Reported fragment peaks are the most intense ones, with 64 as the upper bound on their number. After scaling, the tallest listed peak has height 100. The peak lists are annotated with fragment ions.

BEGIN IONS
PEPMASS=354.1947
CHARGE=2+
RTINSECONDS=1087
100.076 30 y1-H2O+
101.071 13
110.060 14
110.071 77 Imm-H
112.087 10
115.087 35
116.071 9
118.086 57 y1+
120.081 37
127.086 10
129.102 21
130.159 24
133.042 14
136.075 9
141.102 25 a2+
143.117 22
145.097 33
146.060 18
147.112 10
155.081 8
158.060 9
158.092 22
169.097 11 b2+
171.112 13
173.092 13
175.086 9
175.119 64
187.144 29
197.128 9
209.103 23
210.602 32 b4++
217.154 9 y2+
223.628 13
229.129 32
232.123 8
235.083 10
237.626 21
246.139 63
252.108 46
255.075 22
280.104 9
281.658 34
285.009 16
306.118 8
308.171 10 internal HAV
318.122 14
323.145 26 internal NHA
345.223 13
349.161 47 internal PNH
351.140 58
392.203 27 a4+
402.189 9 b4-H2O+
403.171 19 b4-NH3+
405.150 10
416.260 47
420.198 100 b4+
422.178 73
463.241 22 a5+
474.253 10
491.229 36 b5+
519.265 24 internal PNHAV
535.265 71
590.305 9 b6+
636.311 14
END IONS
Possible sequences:
1. APNHAVV - 80%
2. anything else - 20%
Measured neutral mass: 706.375 Da

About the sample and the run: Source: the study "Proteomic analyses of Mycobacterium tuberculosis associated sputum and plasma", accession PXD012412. Species in the dataset: Mycobacterium tuberculosis and Homo sapiens. Recorded for this sample: extract: FASP tryptic digest. The proteins underwent trypsin digestion. Instrument: Q Exactive (fragmentation by HCD).